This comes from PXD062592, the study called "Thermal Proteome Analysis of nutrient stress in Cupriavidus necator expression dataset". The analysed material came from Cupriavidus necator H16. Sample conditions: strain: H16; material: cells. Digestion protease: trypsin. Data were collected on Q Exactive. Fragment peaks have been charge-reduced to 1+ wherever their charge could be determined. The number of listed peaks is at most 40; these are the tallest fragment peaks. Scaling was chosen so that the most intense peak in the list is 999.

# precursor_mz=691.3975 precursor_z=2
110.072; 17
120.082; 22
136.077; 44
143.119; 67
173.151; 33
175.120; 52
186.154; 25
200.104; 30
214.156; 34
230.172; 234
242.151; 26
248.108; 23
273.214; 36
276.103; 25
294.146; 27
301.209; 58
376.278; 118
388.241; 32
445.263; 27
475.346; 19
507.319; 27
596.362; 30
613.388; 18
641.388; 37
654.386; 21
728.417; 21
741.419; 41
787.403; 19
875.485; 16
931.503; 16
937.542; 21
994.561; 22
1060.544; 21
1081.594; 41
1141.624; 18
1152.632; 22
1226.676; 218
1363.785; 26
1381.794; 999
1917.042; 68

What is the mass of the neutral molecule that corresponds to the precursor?
1380.780 Da, which is the difference m/z − 1.00728 multiplied by 2.

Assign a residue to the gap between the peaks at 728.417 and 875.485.
Gap 147.068: phenylalanine (F), residue mass 147.068.

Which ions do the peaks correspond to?
y1 +K[TMT6plex] (376.28), y2 +M (507.32), y3 +F (654.39), y4 +S (741.42), y6 +PV (937.54), y7 +G (994.56), y8 +S (1081.59), b1 +[TMT6plex]-A (301.21), b2 +S (388.24), b3 +G (445.26), b5 +PV (641.39), b6 +S (728.42), b7 +F (875.49), a1 (273.21), a5 (613.39), precursor (1381.79), imm F (120.08), cleaved tag (230.17)

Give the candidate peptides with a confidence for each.
[TMT6plex]-ASGPVSFMK[TMT6plex]
How sure: high, 99%

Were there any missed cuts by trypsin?
Missed sites: 0.

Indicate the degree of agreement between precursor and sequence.
Computed m/z 691.3993, giving -2.6 ppm error.

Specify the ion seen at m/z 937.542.
mz=937.542; ion=y6; description=the last 6 residues (PVSFMK), charge 1+